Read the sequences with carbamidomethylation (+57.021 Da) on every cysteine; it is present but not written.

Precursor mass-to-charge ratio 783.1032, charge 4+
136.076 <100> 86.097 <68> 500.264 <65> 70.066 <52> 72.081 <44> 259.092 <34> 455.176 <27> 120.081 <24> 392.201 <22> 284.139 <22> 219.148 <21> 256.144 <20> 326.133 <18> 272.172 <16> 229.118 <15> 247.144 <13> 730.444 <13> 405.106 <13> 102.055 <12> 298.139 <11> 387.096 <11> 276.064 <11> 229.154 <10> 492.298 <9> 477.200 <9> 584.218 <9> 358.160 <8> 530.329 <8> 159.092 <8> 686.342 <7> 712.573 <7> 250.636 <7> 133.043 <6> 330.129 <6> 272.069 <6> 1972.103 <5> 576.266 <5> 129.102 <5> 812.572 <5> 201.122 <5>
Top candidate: FVDDVLM[Oxidation]NGEGMKDIVECDYPWPMPR (0.45); alternatively FVDDVLMNGEGM[Oxidation]KDIVECDYPWPMPR (0.45)
These differ only in where the modification sits.
Protein's organism: Cryptococcus neoformans | Precursor neutral mass: 3128.384 Da
Annotated peaks (top candidate):
y2: 272.172
y4: 500.264
y4++: 250.636
y5: 686.342
y6++: 392.201
b2: 247.144
b4: 477.200
b5: 576.266
a2: 219.148
DI-CO internal: 201.122
DI internal: 229.118
PW-CO internal: 256.144
CD internal: 276.064
PW internal: 284.139
VDD internal: 330.129
ECD-H2O internal: 387.096
ECD internal: 405.106
imm. P: 70.066
imm. V: 72.081
imm. L/I: 86.097
imm. E: 102.055
imm. F: 120.081
imm. C(cam): 133.043
imm. Y: 136.076
imm. W: 159.092

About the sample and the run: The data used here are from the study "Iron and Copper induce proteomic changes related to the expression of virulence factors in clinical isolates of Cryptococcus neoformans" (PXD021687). The material is from Cryptococcus neoformans VNI. Recorded for this sample: strain: clinical isolate 2807 (VNI); material: cytoplasmic protein extract of yeast cells; medium: minimal medium. Protease for the digest: trypsin. Data were collected on Q Exactive HF.